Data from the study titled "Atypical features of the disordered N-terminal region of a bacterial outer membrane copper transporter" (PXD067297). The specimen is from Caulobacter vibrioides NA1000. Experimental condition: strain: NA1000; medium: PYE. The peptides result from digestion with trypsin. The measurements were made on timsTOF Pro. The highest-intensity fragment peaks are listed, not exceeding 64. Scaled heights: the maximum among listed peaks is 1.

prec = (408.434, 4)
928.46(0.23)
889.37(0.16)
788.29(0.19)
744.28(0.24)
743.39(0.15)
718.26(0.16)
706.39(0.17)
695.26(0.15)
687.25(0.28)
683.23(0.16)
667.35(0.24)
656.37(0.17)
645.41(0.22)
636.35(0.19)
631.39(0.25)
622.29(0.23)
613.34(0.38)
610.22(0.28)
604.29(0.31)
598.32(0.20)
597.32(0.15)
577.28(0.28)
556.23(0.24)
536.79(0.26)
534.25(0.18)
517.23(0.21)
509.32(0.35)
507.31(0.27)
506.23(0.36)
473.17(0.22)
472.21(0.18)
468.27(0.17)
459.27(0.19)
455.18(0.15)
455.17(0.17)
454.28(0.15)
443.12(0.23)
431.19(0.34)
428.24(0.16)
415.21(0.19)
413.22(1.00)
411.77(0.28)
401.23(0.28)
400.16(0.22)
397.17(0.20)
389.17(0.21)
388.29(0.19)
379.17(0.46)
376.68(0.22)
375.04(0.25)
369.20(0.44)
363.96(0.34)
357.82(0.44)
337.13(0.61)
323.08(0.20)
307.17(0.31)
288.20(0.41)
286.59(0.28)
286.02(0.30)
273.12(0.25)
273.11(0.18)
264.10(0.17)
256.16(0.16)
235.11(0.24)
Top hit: TADMHFDAETVTHR - probable
PTMs: none | Molecular formula: C68H103N21O24S | Theoretical neutral mass: 1629.7206 Da | Matched intensity: 14% | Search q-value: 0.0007 | Taxon: Caulobacter vibrioides | Neutral mass: 1629.707 Da | Residues whose order the peaks leave open: T1-H5, D7-A8, T10-V11, T12-R14
Explained peaks: 307.17 (y5^2) | 413.22 (y3) | 556.23 (b5) | 613.34 (y5) | 889.37 (b8) | 928.46 (y8)